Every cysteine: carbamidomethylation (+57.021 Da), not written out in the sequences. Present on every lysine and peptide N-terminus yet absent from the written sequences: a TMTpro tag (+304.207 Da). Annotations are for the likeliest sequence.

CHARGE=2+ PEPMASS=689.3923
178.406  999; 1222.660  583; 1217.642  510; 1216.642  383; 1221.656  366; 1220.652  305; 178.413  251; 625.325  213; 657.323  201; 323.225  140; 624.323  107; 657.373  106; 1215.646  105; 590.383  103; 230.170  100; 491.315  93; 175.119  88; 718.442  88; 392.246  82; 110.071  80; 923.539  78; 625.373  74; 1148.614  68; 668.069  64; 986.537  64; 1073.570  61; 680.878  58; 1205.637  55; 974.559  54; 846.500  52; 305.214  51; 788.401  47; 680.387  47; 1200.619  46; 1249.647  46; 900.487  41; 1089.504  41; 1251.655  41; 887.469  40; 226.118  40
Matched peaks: 175.119 y1, 305.214 intact tag, 392.246 b1, 491.315 b2, 590.383 b3, 680.387 precursor-H2O 2+, 680.878 precursor-NH3 2+, 718.442 b4, 788.401 y6, 846.500 b5, 887.469 y7, 974.559 b6, 986.537 y8
Candidate: SVVQQQQTR 90%
PTMs: only the fixed ones | Elemental formula: C51[13C]7H101N17[15N]2O19 | Calculated monoisotopic mass: 1376.7697 Da | Cleavages seen: 7 of 8 | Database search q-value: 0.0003 | Taxon: Homo sapiens | Residues the ladder does not order: Q7-T8

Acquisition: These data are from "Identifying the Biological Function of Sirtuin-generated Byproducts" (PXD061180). Sampled organism(s): Homo sapiens. Conditions of this sample: strain: HCT116; material: cell lysate; extract: soluble fraction after 48-58 °C heat gradient; multiplexed treatments: water control, O-acetyl-ADP-ribose, ADP-ribose, nicotinamide, NAD, AMP (1 mM each). Enzyme used for proteolysis: trypsin. Spectra were acquired by HCD fragmentation; the instrument was Orbitrap Fusion Lumos.